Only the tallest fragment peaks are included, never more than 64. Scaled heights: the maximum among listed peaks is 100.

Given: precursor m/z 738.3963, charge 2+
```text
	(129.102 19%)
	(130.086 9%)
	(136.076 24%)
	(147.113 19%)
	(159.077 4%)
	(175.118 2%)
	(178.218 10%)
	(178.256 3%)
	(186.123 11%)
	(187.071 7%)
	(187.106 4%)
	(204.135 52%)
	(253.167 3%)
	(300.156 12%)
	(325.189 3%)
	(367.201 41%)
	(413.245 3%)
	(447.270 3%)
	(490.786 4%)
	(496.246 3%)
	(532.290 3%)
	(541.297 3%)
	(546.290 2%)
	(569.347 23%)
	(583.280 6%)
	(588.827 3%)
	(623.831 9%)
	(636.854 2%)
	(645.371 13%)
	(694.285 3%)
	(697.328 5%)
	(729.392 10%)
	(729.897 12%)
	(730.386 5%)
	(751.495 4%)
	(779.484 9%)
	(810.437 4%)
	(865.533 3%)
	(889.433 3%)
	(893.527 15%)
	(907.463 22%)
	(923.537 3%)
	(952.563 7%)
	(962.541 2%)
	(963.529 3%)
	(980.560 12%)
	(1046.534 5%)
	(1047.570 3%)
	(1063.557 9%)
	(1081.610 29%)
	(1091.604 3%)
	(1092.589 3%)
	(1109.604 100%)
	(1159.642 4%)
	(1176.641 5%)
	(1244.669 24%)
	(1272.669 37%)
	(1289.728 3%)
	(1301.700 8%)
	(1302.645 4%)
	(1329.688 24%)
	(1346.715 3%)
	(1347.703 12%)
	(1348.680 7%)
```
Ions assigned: 147.113 is y1 +K; 204.135 is y2 +G; 367.201 is y3 +Y; 496.246 is y4 +E; 583.280 is y5 +S; 697.328 is y6 +N; 907.463 is y8 +PL; 1063.557 is y9 +R; 532.290 is y9++; 1176.641 is y10 +L; 588.827 is y10++; 1289.728 is y11 +I; 645.371 is y11++; 187.071 is b2 +GE; 300.156 is b3 +I; 413.245 is b4 +L; 569.347 is b5 +R; 779.484 is b7 +PL; 893.527 is b8 +N; 447.270 is b8++; 980.560 is b9 +S; 490.786 is b9++; 1109.604 is b10 +E; 1272.669 is b11 +Y; 1329.688 is b12 +G; 129.102 is y1-H2O; 130.086 is y1-NH3; 186.123 is y2-H2O; 187.106 is y2-NH3; 889.433 is y8-H2O; 1046.534 is y9-NH3; 1159.642 is y10-NH3; 636.854 is y11-NH3++; 325.189 is b6-NH3++; 962.541 is b9-H2O; 963.529 is b9-NH3; 1091.604 is b10-H2O; 1092.589 is b10-NH3; 546.290 is b10-H2O++; 159.077 is a2; 865.533 is a8; 952.563 is a9; 1081.610 is a10; 1244.669 is a11; 1301.700 is a12; 729.392 is precursor-H2O++; 729.897 is precursor-NH3++; 136.076 is imm. Y
Peptide call: GEILRPLNSEYGK - 0.99
Modifications: none
Chemical formula: C65H106N18O21
Cleavage: one end was not made by the enzyme

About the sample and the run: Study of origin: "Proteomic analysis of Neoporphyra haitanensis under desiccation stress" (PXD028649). The sample was prepared from Pyropia haitanensis. Conditions of this sample: material: thalli; treatment: desiccation to 5% relative water content. Enzyme: trypsin. Tandem mass spectra were obtained on Orbitrap Fusion Lumos by means of HCD fragmentation.